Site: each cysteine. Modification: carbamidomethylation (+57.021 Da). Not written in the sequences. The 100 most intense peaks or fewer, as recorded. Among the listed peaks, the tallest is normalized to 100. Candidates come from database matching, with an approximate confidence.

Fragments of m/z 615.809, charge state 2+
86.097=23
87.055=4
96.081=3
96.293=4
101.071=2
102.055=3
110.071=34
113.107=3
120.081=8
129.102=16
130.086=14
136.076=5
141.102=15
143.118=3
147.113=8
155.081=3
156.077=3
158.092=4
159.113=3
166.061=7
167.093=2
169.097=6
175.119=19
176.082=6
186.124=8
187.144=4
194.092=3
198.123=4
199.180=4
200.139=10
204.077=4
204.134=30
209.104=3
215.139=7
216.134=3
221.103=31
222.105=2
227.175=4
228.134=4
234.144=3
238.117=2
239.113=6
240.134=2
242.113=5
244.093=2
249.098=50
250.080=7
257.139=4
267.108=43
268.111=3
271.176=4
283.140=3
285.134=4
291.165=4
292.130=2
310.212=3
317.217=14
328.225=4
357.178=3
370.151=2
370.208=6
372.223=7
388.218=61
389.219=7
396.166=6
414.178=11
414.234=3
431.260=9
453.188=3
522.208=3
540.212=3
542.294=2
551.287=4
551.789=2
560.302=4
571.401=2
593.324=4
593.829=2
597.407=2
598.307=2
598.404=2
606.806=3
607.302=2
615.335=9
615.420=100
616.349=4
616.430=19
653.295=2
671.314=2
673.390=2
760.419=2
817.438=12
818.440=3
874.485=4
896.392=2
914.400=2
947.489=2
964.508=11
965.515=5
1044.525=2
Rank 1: no peptide assigned

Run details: Taxon: Escherichia coli. The protease here was trypsin. Instrument used: Q Exactive. Fragmentation used: HCD.